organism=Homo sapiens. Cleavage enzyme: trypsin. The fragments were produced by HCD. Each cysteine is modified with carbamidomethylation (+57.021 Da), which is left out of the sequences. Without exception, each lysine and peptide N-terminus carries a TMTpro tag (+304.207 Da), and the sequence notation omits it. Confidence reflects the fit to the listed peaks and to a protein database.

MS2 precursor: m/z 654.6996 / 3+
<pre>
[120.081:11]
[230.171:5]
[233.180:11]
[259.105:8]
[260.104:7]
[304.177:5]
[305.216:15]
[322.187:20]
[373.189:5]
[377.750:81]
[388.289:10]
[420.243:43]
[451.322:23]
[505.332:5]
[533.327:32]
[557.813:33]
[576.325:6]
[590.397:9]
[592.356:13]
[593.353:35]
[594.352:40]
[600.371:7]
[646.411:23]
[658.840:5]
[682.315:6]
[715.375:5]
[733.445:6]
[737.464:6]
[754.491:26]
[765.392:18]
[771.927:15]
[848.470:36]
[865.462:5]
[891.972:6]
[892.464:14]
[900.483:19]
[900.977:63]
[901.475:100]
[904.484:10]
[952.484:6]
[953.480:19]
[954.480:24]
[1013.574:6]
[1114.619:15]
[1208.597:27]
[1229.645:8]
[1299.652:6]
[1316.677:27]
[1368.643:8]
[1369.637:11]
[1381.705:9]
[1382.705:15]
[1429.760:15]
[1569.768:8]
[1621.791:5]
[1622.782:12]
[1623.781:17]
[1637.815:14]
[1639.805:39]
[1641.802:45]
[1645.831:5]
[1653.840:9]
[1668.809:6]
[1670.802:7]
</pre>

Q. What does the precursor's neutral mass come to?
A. 1961.077 Da = 3 × (m/z − 1.00728).

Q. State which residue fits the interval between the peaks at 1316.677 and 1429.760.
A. The peaks are 113.083 apart, matching leucine or isoleucine (L/I) with residue mass 113.084.

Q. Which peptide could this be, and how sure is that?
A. DIISDTSGDFRK (very strong)

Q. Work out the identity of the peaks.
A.
imm(F) 120.08
int. FR 304.18
tag ion 305.22
y3++ 377.75
b1+ 420.24
y1+ 451.32
a2+ 505.33
b2+ 533.33
y7++ 557.81
y2-NH3+ 590.40
b3+ 646.41
y9++ 658.84
b4+ 733.45
y3-NH3+ 737.46
y3+ 754.49
y11++ 771.93
b5+ 848.47
y6+ 1013.57
y7+ 1114.62
b9+ 1208.60
y8+ 1229.65
y9-NH3+ 1299.65
y9+ 1316.68
y10+ 1429.76